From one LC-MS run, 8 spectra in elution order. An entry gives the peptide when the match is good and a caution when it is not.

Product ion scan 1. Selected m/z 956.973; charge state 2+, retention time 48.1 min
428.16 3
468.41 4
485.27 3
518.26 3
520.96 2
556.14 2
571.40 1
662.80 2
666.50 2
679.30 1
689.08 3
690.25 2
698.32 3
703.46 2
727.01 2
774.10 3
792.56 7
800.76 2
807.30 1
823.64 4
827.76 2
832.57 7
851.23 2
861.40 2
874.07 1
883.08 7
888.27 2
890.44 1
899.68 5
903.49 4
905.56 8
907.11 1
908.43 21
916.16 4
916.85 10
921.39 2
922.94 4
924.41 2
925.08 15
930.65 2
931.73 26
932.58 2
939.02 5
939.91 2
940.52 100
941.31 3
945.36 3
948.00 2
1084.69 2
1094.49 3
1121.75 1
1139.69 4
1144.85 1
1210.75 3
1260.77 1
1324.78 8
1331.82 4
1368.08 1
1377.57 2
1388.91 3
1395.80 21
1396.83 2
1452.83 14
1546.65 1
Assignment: (+229.16)-HTGPGLLSM(+15.99)ANSGPNTN
Estimated confidence: fairly high, 90%
Protein's organism: Homo sapiens
Peptide ends: one end was not made by the enzyme
Explained peaks: 428.16 is y4-NH3, 468.41 is b2, 485.27 is y5-NH3, 703.46 is y7, 792.56 is b6, 903.49 is y9-H2O, 905.56 is b7, 948.00 is precursor-H2O++, 1139.69 is b9, 1210.75 is b10, 1324.78 is b11

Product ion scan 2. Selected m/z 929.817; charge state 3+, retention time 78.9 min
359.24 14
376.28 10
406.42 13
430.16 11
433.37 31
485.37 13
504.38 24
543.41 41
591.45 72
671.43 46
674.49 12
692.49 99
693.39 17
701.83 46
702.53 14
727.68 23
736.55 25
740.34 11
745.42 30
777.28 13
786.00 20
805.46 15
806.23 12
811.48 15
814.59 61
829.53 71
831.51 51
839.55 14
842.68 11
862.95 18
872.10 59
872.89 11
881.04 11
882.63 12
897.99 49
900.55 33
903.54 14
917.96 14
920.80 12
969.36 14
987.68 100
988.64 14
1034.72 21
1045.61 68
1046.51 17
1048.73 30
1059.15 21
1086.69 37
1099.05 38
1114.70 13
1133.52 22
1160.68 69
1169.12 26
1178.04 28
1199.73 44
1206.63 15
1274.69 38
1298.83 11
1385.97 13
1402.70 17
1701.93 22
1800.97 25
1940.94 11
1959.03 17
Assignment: (+229.16)-EAIQC(+57.02)VDN(+0.98)NQSVLVSAHTSAGK(+229.16)
Estimated confidence: fairly high, 90%
Other contenders: (+229.16)-EAIQC(+57.02)VDNN(+0.98)QSVLVSAHTSAGK(+229.16) - very low, 5%
The fragments leave the site open.
Protein's organism: Homo sapiens
Explained peaks (top candidate): 359.24 is b1, 376.28 is y1, 433.37 is y2, 504.38 is y3, 543.41 is b3, 591.45 is y4, 671.43 is b4, 674.49 is y5-H2O, 692.49 is y5, 736.55 is b11-H2O++, 745.42 is b11++, 786.00 is b12-H2O++, 811.48 is y6-H2O, 814.59 is y14++, 829.53 is y6, 831.51 is b5, 842.68 is b13-H2O++, 872.10 is y15++, 882.63 is y7-H2O, 900.55 is y7, 987.68 is y8, 988.64 is y8 isotope, 1045.61 is b7, 1046.51 is b7 isotope, 1048.73 is b17++, 1059.15 is y18++, 1086.69 is y9, 1099.05 is b18++, 1160.68 is b8, 1169.12 is b20-H2O++, 1178.04 is b20++, 1199.73 is y10, 1206.63 is b21++, 1274.69 is b9, 1298.83 is y11, 1385.97 is y12, 1402.70 is b10, 1701.93 is b13, 1800.97 is b14, 1959.03 is b16

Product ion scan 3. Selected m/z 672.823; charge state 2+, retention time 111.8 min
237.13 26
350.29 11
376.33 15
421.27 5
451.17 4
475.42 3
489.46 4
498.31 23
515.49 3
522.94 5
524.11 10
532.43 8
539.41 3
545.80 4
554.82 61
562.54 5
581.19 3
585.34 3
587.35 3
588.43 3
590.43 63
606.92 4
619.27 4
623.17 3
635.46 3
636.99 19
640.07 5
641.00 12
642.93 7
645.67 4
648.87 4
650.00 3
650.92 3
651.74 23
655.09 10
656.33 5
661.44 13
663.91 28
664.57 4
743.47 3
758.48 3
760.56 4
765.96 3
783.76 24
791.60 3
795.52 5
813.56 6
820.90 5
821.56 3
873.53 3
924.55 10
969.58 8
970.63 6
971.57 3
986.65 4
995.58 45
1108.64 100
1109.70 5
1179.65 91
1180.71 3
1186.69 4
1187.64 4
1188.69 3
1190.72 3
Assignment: (+229.16)-LEYC(+57.02)EALAM(+15.99)
Estimated confidence: high, 99%
Protein's organism: Homo sapiens
Peptide ends: one end was not made by the enzyme
Explained peaks: 237.13 is y2, 350.29 is y3, 421.27 is y4, 532.43 is y5-H2O, 635.46 is b3, 663.91 is precursor-H2O++, 795.52 is b4, 873.53 is y7, 924.55 is b5, 995.58 is b6, 1108.64 is b7, 1109.70 is b7 isotope, 1179.65 is b8, 1180.71 is b8 isotope

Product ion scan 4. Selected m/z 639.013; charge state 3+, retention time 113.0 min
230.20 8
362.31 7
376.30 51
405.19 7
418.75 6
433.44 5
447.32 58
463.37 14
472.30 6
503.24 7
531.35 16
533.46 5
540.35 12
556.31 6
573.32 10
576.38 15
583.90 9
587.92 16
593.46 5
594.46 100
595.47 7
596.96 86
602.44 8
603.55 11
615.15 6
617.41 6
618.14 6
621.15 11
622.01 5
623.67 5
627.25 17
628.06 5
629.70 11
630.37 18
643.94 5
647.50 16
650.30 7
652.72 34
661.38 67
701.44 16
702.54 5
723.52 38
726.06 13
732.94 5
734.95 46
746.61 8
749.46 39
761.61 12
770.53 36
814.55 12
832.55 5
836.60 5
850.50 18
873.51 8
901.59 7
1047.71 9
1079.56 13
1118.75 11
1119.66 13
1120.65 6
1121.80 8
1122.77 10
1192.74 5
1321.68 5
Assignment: (+229.16)-YQEVTNN(+0.98)LEFAK(+229.16)
Estimated confidence: low, 50%
Other contenders: (+229.16)-YQEVTN(+0.98)NLEFAK(+229.16) - low, 45%
The fragments leave the site open.
Protein's organism: Homo sapiens
Explained peaks (top candidate): 362.31 is y4++, 376.30 is y1, 418.75 is y5++, 447.32 is y2, 503.24 is b2-H2O, 531.35 is b7-H2O++, 533.46 is y7++, 540.35 is b7++, 576.38 is y3-H2O, 583.90 is y8++, 587.92 is b8-H2O++, 594.46 is y3, 595.47 is y3 isotope, 596.96 is b8++, 650.30 is b3, 661.38 is b9++, 723.52 is y4, 726.06 is b10-H2O++, 734.95 is b10++, 749.46 is b4, 761.61 is b11-H2O++, 770.53 is b11++, 832.55 is b5-H2O, 836.60 is y5, 850.50 is b5, 1079.56 is b7, 1192.74 is b8, 1321.68 is b9

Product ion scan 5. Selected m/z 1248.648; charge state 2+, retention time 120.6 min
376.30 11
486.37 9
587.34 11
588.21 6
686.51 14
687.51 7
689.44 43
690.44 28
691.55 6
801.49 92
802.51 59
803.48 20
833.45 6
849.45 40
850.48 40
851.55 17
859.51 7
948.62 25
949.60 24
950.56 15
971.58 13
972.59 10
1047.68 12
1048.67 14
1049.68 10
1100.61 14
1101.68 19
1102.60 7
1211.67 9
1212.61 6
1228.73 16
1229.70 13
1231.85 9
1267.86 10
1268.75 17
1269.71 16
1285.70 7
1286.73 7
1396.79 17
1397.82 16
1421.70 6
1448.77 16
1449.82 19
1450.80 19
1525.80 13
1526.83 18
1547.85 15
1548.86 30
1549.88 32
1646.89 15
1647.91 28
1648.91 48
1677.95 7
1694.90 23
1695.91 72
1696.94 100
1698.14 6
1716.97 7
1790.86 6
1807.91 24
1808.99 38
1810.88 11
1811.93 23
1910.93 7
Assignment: (+229.16)-ANATVDGLEQ(+0.98)GYVVC(+57.02)PSEK(+229.16)
Estimated confidence: fairly high, 85%
Other contenders: something unlisted - very low, 15%
Protein's organism: Homo sapiens
Explained peaks: 376.30 is y1, 486.37 is b3, 587.34 is b4, 686.51 is b5, 687.51 is b5 isotope, 689.44 is y4, 801.49 is b6, 802.51 is b6 isotope, 849.45 is y5, 948.62 is y6, 971.58 is b8, 1047.68 is y7, 1100.61 is b9, 1211.67 is b10-H2O, 1229.70 is b10, 1267.86 is y9, 1268.75 is b11-H2O, 1286.73 is b11, 1396.79 is y10, 1397.82 is y10 isotope, 1421.70 is a12, 1449.82 is b12, 1450.80 is b12 isotope, 1525.80 is y11, 1548.86 is b13, 1549.88 is b13 isotope, 1647.91 is b14, 1677.95 is y13-H2O, 1695.91 is y13, 1790.86 is b15-NH3, 1807.91 is b15, 1810.88 is y14

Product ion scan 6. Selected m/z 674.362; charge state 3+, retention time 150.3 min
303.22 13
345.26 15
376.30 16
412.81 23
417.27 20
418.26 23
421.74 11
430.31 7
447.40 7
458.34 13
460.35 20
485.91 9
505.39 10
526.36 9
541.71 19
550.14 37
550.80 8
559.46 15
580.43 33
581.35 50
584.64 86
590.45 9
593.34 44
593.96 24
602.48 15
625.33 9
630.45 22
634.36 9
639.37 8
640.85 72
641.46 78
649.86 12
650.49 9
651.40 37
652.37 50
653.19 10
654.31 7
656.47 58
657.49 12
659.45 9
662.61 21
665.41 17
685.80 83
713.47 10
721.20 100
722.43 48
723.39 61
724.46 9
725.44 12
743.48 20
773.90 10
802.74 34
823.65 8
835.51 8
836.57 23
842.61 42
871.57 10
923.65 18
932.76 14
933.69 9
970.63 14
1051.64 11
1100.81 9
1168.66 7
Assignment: (+229.16)-MVPVSVQQSLAAYN(+0.98)QR
Estimated confidence: low, 55%
Other contenders: (+229.16)-MVPVSVQQ(+0.98)SLAAYNQR - very low, 20%; (+229.16)-MVPVSVQQSLAAYNQ(+0.98)R - very low, 10%
The fragments leave the site open.
Protein's organism: Homo sapiens
Explained peaks (top candidate): 303.22 is y2, 418.26 is y3, 460.35 is b2, 526.36 is y9++, 550.14 is b8++, 581.35 is y4, 584.64 is b9-H2O++, 590.45 is y10++, 593.34 is b9++, 634.36 is y5-H2O, 640.85 is b10-H2O++, 649.86 is b10++, 652.37 is y5, 653.19 is y5 isotope, 656.47 is b4, 657.49 is b4 isotope, 685.80 is b11++, 721.20 is b12++, 723.39 is y6, 724.46 is y6 isotope, 725.44 is b5-H2O, 743.48 is b5, 802.74 is b13++, 836.57 is y7, 842.61 is b6, 923.65 is y8, 970.63 is b7, 1051.64 is y9, 1168.66 is b9-NH3

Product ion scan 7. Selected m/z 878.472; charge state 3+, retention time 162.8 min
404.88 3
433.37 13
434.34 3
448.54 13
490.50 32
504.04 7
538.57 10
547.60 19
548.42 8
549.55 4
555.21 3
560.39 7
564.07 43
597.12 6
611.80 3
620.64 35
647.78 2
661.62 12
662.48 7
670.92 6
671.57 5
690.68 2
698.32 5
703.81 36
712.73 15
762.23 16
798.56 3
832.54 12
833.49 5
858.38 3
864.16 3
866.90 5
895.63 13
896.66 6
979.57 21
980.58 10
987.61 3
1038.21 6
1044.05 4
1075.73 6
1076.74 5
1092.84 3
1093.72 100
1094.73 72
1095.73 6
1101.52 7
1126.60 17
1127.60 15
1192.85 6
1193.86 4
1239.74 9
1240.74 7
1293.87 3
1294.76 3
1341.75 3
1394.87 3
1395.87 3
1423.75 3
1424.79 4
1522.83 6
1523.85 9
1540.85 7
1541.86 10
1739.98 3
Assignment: (+229.16)-NTN(+0.98)GSQFFITTVPTPHLDGK(+229.16)
Estimated confidence: medium, 80%
Other contenders: (+229.16)-N(+0.98)TNGSQFFITTVPTPHLDGK(+229.16) - very low, 15%; (+229.16)-NTNGSQ(+0.98)FFITTVPTPHLDGK(+229.16) - very low, 5%
The fragments leave the site open.
Protein's organism: Homo sapiens
Explained peaks (top candidate): 433.37 is y2, 434.34 is y2 isotope, 448.54 is y6++, 490.50 is b7++, 538.57 is y8-H2O++, 547.60 is y8++, 560.39 is b3, 564.07 is b8++, 597.12 is y9++, 620.64 is b9++, 661.62 is y4, 662.48 is y4 isotope, 670.92 is b10++, 712.73 is b11-H2O++, 762.23 is b12-H2O++, 798.56 is y5, 832.54 is b6, 833.49 is b6 isotope, 895.63 is y6, 896.66 is y6 isotope, 979.57 is b7, 980.58 is b7 isotope, 1075.73 is y8-H2O, 1093.72 is y8, 1094.73 is y8 isotope, 1126.60 is b8, 1127.60 is b8 isotope, 1192.85 is y9, 1193.86 is y9 isotope, 1239.74 is b9, 1240.74 is b9 isotope, 1293.87 is y10, 1294.76 is y10 isotope, 1394.87 is y11, 1395.87 is y11 isotope, 1423.75 is b11-H2O, 1424.79 is b11-NH3, 1522.83 is b12-H2O, 1523.85 is b12-NH3, 1540.85 is b12

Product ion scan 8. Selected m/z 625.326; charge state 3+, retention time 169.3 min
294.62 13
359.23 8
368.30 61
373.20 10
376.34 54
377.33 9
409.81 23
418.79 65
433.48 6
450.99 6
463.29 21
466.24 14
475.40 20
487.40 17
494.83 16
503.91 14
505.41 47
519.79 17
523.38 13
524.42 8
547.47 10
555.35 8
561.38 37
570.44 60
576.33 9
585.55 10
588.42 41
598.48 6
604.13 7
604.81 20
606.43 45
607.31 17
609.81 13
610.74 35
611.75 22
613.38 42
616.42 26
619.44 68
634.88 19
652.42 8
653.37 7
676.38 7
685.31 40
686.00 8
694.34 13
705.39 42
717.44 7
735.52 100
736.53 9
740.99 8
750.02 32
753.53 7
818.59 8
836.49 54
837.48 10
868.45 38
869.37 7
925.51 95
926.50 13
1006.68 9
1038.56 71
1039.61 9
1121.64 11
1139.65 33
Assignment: (+229.16)-WC(+57.02)EYGLTFT(-18.01)EK(+229.16)
Estimated confidence: low, 60%
Other contenders: (+229.16)-WC(+57.02)EYGLT(-18.01)FTEK(+229.16) - very low, 20%; something unlisted - very low, 20%
The fragments leave the site open.
Explained peaks (top candidate): 368.30 is y4++, 376.34 is y1, 377.33 is y1 isotope, 409.81 is y5-H2O++, 418.79 is y5++, 463.29 is b5++, 475.40 is y6++, 487.40 is y2-H2O, 494.83 is y7-H2O++, 503.91 is y7++, 505.41 is y2, 519.79 is b6++, 561.38 is b7-H2O++, 570.44 is b7++, 576.33 is b2, 585.55 is y8++, 588.42 is y3, 619.44 is precursor-H2O+++, 634.88 is b8-H2O++, 676.38 is b9-H2O++, 685.31 is b9++, 705.39 is b3, 717.44 is y4-H2O, 735.52 is y4, 736.53 is y4 isotope, 740.99 is b10-H2O++, 750.02 is b10++, 836.49 is y5, 837.48 is y5 isotope, 868.45 is b4, 869.37 is b4 isotope, 925.51 is b5, 926.50 is b5 isotope, 1006.68 is y7, 1038.56 is b6, 1039.61 is b6 isotope, 1139.65 is b7

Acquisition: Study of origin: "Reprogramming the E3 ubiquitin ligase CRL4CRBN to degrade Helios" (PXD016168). The sample was prepared from Homo sapiens. The study develops small-molecule molecular glues that reprogram the CRL4-CRBN E3 ligase to degrade the Treg transcription factor Helios. Global proteomics in Jurkat cells treated with DMSO (triplicate) or 1 µM of compound ALV1 or ALV2 for 4 hours assesses degradation selectivity, with all conditions multiplexed in one TMT 11-plex pool analysed as 24 fractions. Recorded for this sample: run type: fraction series; strain: Jurkat; material: cells; health: T-cell acute lymphoblastic leukemia cell line; time: 4 hours; tmt channels: vehicle (DMSO) x3, ALV1 1 µM, ALV2 1 µM; fraction: 19. Proteins were subjected to digestion with trypsin. Spectra were acquired by CID fragmentation; the instrument was Orbitrap Fusion Lumos. The fragment scans are low resolution (about ±0.5 m/z).